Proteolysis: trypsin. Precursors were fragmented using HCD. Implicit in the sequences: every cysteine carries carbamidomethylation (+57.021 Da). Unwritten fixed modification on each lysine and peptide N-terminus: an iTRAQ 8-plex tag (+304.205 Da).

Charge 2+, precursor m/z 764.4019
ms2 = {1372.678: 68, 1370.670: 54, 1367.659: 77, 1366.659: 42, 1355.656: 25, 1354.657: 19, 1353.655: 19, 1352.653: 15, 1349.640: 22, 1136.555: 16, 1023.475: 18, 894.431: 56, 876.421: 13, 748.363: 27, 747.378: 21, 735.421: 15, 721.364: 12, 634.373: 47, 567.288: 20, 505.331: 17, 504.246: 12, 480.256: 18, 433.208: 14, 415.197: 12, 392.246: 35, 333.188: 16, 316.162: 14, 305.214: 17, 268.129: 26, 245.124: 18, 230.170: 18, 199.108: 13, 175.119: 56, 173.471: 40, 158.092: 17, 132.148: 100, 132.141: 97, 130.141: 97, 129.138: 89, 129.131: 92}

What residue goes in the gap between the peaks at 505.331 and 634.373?
Gap: 129.042 | Match: glutamate (E) | Residue mass: 129.043

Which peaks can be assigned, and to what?
175.12 = y1, 333.19 = y3, 480.26 = y4, 567.29 = y5, 894.43 = y8, 1023.48 = y9, 1136.56 = y10, 392.25 = b1, 505.33 = b2, 634.37 = b3, 158.09 = y1-NH3, 245.12 = y2-NH3, 316.16 = y3-NH3, 747.38 = y7-H2O, 748.36 = y7-NH3, 876.42 = y8-H2O, 433.21 = int(PTSF), 504.25 = int(PTSFA), 305.21 = cleaved tag

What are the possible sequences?
SLEEPTSFASR
Probability: 0.99

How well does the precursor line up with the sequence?
Computed m/z 764.4014, giving +0.6 ppm error.